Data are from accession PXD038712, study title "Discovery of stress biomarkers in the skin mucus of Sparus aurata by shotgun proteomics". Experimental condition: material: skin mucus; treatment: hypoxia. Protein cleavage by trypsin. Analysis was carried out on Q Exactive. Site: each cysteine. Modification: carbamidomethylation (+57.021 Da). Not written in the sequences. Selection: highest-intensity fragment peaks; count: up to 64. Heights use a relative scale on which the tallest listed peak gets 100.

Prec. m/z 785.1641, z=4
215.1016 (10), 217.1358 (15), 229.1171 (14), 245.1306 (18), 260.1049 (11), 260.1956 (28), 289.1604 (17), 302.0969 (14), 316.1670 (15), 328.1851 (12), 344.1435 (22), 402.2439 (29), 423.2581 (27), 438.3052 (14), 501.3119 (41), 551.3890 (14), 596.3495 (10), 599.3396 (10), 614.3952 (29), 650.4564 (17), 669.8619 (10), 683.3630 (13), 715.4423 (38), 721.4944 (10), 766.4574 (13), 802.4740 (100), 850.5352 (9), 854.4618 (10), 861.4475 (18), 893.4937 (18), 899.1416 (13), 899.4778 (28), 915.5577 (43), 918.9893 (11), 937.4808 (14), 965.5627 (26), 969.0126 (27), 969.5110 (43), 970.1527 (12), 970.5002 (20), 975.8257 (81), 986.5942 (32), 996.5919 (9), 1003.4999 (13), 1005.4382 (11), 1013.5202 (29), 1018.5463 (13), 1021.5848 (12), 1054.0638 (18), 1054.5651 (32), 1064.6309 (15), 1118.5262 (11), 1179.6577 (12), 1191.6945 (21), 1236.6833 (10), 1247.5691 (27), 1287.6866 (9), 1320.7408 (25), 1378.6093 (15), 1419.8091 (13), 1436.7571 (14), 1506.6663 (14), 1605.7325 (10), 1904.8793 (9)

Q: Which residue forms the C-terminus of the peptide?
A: Residue: lysine (K).

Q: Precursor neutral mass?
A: The m/z less the proton mass (1.00728), all multiplied by 4, is 3136.627 Da.

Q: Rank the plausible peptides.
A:
1. VLDDLTTTRSDLEMQVEGLKEELVYLK	confident

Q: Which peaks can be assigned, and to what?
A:
mz,ion
260.1956,y2
423.2581,y3
893.4937,y7
1021.5848,y8
1191.6945,y10
596.3495,y10++
1320.7408,y11
1419.8091,y12
861.4475,y22+++
899.1416,y23+++
937.4808,y24+++
975.8257,y25+++
1013.5202,y26+++
328.1851,b3
344.1435,int LDD
899.4778,y23+++ isotope